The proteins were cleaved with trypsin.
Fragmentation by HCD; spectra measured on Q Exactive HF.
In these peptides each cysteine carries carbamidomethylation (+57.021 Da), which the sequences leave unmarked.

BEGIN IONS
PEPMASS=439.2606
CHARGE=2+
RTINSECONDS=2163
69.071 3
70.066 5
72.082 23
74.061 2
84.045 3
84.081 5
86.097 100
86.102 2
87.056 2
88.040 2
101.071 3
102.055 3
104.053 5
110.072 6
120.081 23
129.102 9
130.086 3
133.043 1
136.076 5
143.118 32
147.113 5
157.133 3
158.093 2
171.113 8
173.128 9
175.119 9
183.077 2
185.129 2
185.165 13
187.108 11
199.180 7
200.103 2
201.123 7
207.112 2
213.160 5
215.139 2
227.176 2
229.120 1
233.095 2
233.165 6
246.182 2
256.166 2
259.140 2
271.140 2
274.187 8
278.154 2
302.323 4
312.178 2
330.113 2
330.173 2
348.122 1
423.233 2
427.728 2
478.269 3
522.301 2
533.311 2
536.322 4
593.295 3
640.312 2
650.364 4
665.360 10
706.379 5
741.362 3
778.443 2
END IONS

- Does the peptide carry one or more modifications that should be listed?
  No, none.

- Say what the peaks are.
  175.119 is y(1), 423.233 is y(3), 536.322 is y(4), 665.360 is y(5), 778.443 is y(6), 213.160 is b(2), 158.093 is y(1)-NH3, 259.140 is y(2)-NH3, 185.165 is a(2), 72.082 is imm(V), 74.061 is imm(T), 84.045 is imm(E-H2O), 86.097 is imm(L/I), 102.055 is imm(E), 120.081 is imm(F)

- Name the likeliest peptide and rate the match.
  VLEIFTR (secure)

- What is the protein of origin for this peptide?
  ATPase ASNA1 homolog (QR46_1458, A0A132NWP6), residues 191 to 197.

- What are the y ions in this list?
  y1, y3, y4, y5 and y6.

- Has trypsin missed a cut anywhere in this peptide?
  There are none.